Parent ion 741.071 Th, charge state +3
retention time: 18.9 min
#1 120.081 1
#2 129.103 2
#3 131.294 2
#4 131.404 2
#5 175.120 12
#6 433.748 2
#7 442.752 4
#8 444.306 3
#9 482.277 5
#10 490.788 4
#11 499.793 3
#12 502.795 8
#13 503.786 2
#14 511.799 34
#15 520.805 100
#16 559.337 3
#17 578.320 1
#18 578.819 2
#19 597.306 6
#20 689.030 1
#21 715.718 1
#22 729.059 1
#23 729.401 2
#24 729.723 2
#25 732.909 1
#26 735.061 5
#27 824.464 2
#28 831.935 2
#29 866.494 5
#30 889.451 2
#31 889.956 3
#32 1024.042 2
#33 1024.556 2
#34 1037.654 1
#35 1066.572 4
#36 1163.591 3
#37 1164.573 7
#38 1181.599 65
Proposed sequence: QTQGVALRPDDPRLDDLRR [fairly high, 90%]
Chemical formula: C92H157N33O31; Matched intensity: 85%; Backbone bonds with an ion: 5 of 18; Residues the ladder does not order: Q1-D10, P12-D15, L17-R18
Ions assigned:
- y_1, 175.12
- y_3, 444.31
- internal LRPD, 482.28
- y_8-18^2, 511.80
- y_8^2, 520.81
- y_4, 559.34
- y_9^2, 578.32
- y_9^2 isotope, 578.82
- internal PRLDD, 597.31
- prec-18^3, 735.06
- b_15^2, 831.94
- b_16^2, 889.45
- b_16^2 isotope, 889.96
- b_18^2, 1024.04
- b_10, 1066.57
- b_11-18, 1163.59
- b_11-17, 1164.57
- b_11, 1181.60

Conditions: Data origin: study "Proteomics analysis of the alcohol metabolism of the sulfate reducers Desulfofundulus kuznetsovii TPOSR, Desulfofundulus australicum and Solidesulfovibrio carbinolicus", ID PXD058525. Conditions of this sample: material: cells; genotype: wild type; treatment: electron donor: ethanol; dose: 20 mM; medium: sulfate basal medium with cobalt and vitamin B12; time: mid-exponential phase. The peptides come from proteins digested with trypsin. Setup: Orbitrap Exploris 480, HCD.